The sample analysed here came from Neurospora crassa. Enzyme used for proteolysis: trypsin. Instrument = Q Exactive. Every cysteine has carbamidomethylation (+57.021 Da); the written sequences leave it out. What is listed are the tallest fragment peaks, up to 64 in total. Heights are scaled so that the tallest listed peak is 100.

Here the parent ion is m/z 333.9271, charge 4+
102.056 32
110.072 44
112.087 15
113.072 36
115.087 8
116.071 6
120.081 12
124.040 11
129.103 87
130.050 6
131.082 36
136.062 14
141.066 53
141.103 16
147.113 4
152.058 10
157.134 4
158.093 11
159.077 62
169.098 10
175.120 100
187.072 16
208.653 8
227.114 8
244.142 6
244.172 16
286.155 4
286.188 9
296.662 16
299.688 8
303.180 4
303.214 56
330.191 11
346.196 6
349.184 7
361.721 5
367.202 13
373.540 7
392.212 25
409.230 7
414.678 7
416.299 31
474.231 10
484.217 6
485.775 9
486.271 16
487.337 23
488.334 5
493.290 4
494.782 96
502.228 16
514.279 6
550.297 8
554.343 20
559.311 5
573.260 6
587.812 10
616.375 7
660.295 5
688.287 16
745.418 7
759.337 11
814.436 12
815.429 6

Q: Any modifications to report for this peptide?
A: The answer is no.

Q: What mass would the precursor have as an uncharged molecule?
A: It is 1331.679 Da, since (m/z − 1.00728) × 4 gives that value.

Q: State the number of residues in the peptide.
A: 12 residues.

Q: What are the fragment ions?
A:
- 175.120: y1 +R
- 303.214: y2 +K
- 416.299: y3 +L
- 208.653: y3++
- 487.337: y4 +A
- 244.172: y4++
- 616.375: y5 +E
- 745.418: y6 +E
- 494.782: y8++ +SR
- 330.191: y8+++
- 587.812: y10++ +GE
- 392.212: y10+++
- 159.077: b2 +GT
- 158.093: y1-NH3
- 286.188: y2-NH3
- 299.688: y5-H2O++
- 485.775: y8-H2O++
- 486.271: y8-NH3++
- 550.297: y9-H2O++
- 141.066: b2-H2O
- 414.678: b8-H2O++
- 131.082: a2
- 187.072: GE internal
- 244.142: SR internal
- 502.228: ESRE internal
- 102.056: imm. E
- 112.087: imm. R-NH3

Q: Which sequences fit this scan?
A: GTGESREEALKR (confidence 0.99)